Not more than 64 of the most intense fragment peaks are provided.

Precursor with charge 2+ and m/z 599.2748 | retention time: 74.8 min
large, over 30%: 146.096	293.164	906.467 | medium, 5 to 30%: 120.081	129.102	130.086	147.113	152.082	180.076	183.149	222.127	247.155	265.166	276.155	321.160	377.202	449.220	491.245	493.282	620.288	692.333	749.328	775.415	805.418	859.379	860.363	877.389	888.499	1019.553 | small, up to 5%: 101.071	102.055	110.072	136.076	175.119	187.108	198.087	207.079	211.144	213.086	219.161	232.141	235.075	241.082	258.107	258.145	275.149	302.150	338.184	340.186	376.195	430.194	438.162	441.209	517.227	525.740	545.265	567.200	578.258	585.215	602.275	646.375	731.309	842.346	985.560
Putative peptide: (+26)-FFQEENTEK (prob. 65%)
Peaks accounted for: 101.071 imm. Q; 102.055 imm. E; 120.081 imm. F; 129.102 y1-H2O+; 130.086 y1-NH3+; 146.096 a1+; 147.113 y1+; 258.107 QE internal; 258.145 y2-H2O+; 276.155 y2+; 293.164 a2+; 321.160 b2+; 377.202 y3+; 430.194 y7-H2O++; 449.220 b3+; 491.245 y4+; 578.258 b4+; 602.275 y5-H2O+; 620.288 y5+; 749.328 y6+; 859.379 y7-H2O+; 860.363 y7-NH3+; 877.389 y7+

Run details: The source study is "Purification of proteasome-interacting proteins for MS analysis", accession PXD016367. The sample was sourced from Homo sapiens. Conditions of this sample: strain: HCT116; material: cells; genotype: PSMD6-EGFP-3xFLAG knock-in (homozygous); treatment: formaldehyde cross-linking 0.2%; extract: anti-FLAG pull-down, FLAG peptide elution. The proteins underwent trypsin digestion. Precursors were fragmented using HCD; instrument: Q Exactive.